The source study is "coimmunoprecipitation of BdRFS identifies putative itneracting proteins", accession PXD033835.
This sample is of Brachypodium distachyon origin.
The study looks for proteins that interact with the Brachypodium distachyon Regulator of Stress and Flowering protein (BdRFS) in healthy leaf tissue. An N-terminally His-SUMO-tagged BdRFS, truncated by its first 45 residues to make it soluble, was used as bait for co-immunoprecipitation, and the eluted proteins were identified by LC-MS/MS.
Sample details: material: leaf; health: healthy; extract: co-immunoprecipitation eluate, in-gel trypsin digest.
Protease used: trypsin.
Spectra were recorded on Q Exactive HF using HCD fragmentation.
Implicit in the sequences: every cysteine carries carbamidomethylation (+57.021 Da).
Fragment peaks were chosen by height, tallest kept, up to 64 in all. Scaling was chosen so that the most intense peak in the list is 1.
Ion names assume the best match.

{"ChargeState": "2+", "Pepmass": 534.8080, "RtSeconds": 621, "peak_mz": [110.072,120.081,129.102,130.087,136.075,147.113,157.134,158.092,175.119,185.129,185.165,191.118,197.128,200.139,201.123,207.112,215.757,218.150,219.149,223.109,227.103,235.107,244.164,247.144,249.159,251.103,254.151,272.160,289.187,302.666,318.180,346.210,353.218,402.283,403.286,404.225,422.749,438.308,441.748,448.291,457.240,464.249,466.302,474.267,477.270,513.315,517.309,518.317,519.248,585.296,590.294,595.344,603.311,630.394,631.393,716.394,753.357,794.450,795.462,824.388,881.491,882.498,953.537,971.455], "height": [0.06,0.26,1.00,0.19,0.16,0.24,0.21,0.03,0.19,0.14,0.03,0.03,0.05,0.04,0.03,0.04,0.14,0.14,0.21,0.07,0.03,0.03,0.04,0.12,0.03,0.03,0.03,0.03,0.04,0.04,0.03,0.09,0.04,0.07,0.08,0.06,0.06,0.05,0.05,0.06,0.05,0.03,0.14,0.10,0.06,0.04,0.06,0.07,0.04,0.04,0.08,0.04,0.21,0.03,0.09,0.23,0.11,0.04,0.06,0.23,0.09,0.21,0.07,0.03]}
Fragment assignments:
m/z 147.11: y1 +K
m/z 218.15: y2 +A
m/z 289.19: y3 +A
m/z 346.21: y4 +G
m/z 474.27: y5 +Q
m/z 603.31: y6 +E
m/z 716.39: y7 +L
m/z 422.75: y8(2+) +K
m/z 353.22: b3 +[-17.0265]-QLK
m/z 466.30: b4 +L
m/z 595.34: b5 +E
m/z 129.10: y1-18
m/z 130.09: y1-17
m/z 200.14: y2-18
m/z 201.12: y2-17
m/z 272.16: y3-17
m/z 457.24: y5-17
m/z 585.30: y6-18
m/z 207.11: b2-18
m/z 448.29: b4-18
m/z 197.13: a2
m/z 438.31: a4
Suggested sequence: [-17.0265]-QLKLEQGAAK
Match confidence: 0.99
Modifications: cyclisation to pyroglutamate on the N-terminus; Chemical formula: C47H81N13O15; Error: +3.7 ppm; Matched intensity: 45%; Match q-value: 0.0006; Protein: RRM domain-containing protein (LOC100822879, I1I596); Location: 107-116; Species: Brachypodium distachyon; Precursor neutral mass: 1067.601 Da; Order not shown by the fragments: Q1-L2